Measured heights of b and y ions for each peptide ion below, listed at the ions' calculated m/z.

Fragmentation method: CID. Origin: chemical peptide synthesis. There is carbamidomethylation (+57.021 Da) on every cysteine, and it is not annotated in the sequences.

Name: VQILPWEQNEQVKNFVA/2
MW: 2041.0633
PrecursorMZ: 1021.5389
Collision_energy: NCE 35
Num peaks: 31
341.2183 16 b3
454.3024 10 b4
578.3297 14 y5
588.8040 2 y10(2+)
677.3981 4 y6
737.4344 4 b6
746.3650 1 y12(2+)
794.8914 22 y13(2+)
796.9252 3 b13(2+)
805.4567 3 y7
851.4334 15 y14(2+)
853.9467 7 b14(2+)
866.4771 6 b7
907.9754 2 y15(2+)
927.4809 45 b15(2+)
934.4993 4 y8
972.0047 2 y16(2+)
977.0151 100 b16(2+)
994.5356 17 b8
1048.5422 5 y9
1108.5786 5 b9
1176.6007 5 y10
1237.6212 6 b10
1305.6433 5 y11
1365.6797 5 b11
1464.7482 23 b12
1491.7227 2 y12
1588.7754 64 y13
1592.8431 4 b13
1701.8595 4 y14
1706.8860 1 b14

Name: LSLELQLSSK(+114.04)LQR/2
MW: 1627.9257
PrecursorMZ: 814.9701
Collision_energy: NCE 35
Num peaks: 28
303.1775 11 y2
314.2074 5 b3
416.2616 25 y3
443.2500 17 b4
473.2774 6 y7(2+)
537.3067 3 y8(2+)
556.3341 89 b5
593.8488 5 y9(2+)
607.3430 3 b10(2+)
658.3995 34 y4
663.8850 21 b11(2+)
684.3926 25 b6
714.9121 17 y11(2+)
727.9143 6 b12(2+)
745.4315 50 y5
758.4281 96 y12(2+)
797.4767 75 b7
832.4636 100 y6
884.5088 9 b8
945.5476 60 y7
971.5408 7 b9
1073.6062 48 y8
1186.6902 24 y9
1213.6787 12 b10
1315.7328 4 y10
1326.7627 14 b11
1428.8169 1 y11
1454.8213 19 b12

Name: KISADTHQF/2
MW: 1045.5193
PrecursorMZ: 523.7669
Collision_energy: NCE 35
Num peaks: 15
242.1863 4 b2
294.1448 9 y2
329.2183 1 b3
377.1981 5 b7(2+)
400.2554 1 b4
431.2037 4 y3
441.2274 79 b8(2+)
515.2824 100 b5
532.2514 16 y4
616.3301 2 b6
647.2784 4 y5
718.3155 4 y6
753.3890 33 b7
805.3475 40 y7
918.4316 24 y8

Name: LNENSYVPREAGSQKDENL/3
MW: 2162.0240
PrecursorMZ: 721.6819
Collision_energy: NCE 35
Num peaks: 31
228.1343 4 b2
357.1768 3 b3
375.1874 3 y3
417.2036 1 y7(2+)
471.2198 3 b4
490.2144 2 y4
537.2723 1 b9(2+)
545.7542 3 y10(2+)
558.2518 5 b5
601.7936 4 b10(2+)
618.3093 4 y5
623.8047 5 y11(2+)
637.3122 12 b11(2+)
665.8229 8 b12(2+)
672.3311 100 y12(2+)
746.3679 1 y6
773.3682 3 b14(2+)
803.3970 46 y14(2+)
820.3835 8 b7
833.4000 3 y7
837.4157 4 b15(2+)
846.9130 28 y15(2+)
890.4214 6 y8
894.9292 13 b16(2+)
903.9345 45 y16(2+)
917.4363 2 b8
959.4505 24 b17(2+)
961.4585 3 y9
968.4557 70 y17(2+)
1016.4720 11 b18(2+)
1025.4773 14 y18(2+)

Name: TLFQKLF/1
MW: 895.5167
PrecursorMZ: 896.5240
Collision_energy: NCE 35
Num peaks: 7
362.2074 3 b3
407.2653 6 y3
490.2660 12 b4
535.3239 4 y4
618.3610 19 b5
682.3923 9 y5
731.4450 100 b6

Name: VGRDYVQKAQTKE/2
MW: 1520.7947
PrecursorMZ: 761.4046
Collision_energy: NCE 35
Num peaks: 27
276.1554 2 y2
313.1983 2 b3
345.6821 4 b6(2+)
377.2031 5 y3
409.7114 1 b7(2+)
416.7298 2 y7(2+)
428.2252 6 b4
509.2774 6 b9(2+)
547.7957 1 y9(2+)
573.3067 5 b10(2+)
576.2988 9 y5
591.2885 5 b5
605.3091 1 y10(2+)
623.8306 7 b11(2+)
687.8781 100 b12(2+)
690.3569 29 b6
704.3937 25 y6
711.8704 18 y12(2+)
818.4155 27 b7
832.4523 5 y7
931.5208 5 y8
946.5105 34 b8
1017.5476 16 b9
1094.5841 11 y9
1145.6062 34 b10
1209.6110 1 y10
1246.6538 8 b11

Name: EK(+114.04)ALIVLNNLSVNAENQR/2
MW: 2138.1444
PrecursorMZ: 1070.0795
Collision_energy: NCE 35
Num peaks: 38
372.1878 6 b2
417.2205 16 y3
443.2249 6 b3
546.2631 17 y4
555.3193 2 b9(2+)
556.3090 4 b4
617.3002 23 y5
655.3774 2 b11(2+)
669.3930 15 b5
704.9116 3 b12(2+)
731.3431 95 y6
768.4614 19 b6
792.4286 1 y14(2+)
830.4115 32 y7
848.9706 1 y15(2+)
861.9729 1 b15(2+)
881.5455 21 b7
917.4435 100 y8
918.9943 18 b16(2+)
995.5884 12 b8
1005.5582 10 y17(2+)
1030.5276 27 y9
1109.6313 6 b9
1144.5706 40 y10
1222.7155 24 b10
1258.6134 74 y11
1309.7474 9 b11
1371.6975 92 y12
1408.8158 29 b12
1470.7660 98 y13
1522.8588 7 b13
1583.8500 35 y14
1593.8959 6 b14
1696.9341 14 y15
1722.9385 7 b15
1767.9712 15 y16
1836.9814 2 b16
1965.0400 4 b17

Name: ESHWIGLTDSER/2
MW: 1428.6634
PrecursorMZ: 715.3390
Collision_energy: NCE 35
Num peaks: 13
354.1408 9 b3
391.1936 14 y3
506.2205 6 y4
540.2201 23 b4
607.2682 100 y5
650.8177 17 y11(2+)
653.3042 34 b5
720.3522 6 y6
777.3737 97 y7
823.4097 9 b7
890.4578 60 y8
1039.4844 6 b9
1076.5371 37 y9

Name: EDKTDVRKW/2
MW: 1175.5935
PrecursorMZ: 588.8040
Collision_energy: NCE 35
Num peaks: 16
205.0972 4 y1
333.1921 8 y2
373.1718 4 b3
402.7218 8 y6(2+)
422.7116 4 b7(2+)
466.7693 100 y7(2+)
474.2195 8 b4
486.7591 36 b8(2+)
489.2932 12 y3
524.2827 46 y8(2+)
688.3148 3 b6
703.3886 20 y5
804.4363 36 y6
844.4159 5 b7
932.5312 2 y7
972.5109 7 b8

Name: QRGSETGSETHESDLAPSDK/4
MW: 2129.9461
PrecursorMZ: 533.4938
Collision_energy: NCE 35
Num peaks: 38
223.6159 9 y4(2+)
259.1345 2 y5(2+)
279.6352 2 b5(2+)
315.6765 2 y6(2+)
330.1590 6 b6(2+)
349.1718 4 y3
358.6697 3 b7(2+)
402.1858 2 b8(2+)
429.2205 1 b4
446.2245 54 y4
462.8675 1 b13(3+)
466.7070 5 b9(2+)
472.5477 2 y13(3+)
481.2273 1 y9(2+)
491.5548 2 y14(3+)
501.2098 8 b14(3+)
517.2617 9 y5
525.2374 100 y15(3+)
538.9045 3 b15(3+)
549.7567 1 y10(2+)
558.2631 5 b5
562.5836 20 b16(3+)
585.7603 1 b11(2+)
597.2623 1 y17(3+)
600.2806 8 y11(2+)
630.3457 3 y6
650.2816 2 b12(2+)
659.3107 4 b6
664.8019 5 y12(2+)
693.7977 1 b13(2+)
708.3179 13 y13(2+)
716.3322 1 b7
736.8286 21 y14(2+)
751.3111 24 b14(2+)
787.3525 7 y15(2+)
807.8531 38 b15(2+)
832.4047 2 y8
843.3717 12 b16(2+)